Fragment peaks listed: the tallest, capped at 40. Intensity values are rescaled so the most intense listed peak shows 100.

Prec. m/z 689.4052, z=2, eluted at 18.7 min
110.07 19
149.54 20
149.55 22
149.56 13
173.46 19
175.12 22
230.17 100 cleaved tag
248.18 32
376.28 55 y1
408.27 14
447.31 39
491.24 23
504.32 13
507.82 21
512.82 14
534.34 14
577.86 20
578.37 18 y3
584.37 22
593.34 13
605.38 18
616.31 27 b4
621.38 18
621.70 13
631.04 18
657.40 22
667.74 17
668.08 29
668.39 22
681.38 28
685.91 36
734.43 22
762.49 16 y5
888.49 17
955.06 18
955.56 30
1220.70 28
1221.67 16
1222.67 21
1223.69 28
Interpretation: [TMT6plex]-AAEDALTTK[TMT6plex] (about even, 40%)
Precursor neutral mass: 1376.796 Da

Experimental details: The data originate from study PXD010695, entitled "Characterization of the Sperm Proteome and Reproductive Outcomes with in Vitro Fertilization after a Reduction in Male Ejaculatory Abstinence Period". Sample: Homo sapiens. Proteolytic enzyme: trypsin. The fragmentation method was HCD, and the measurements were made on Orbitrap Fusion.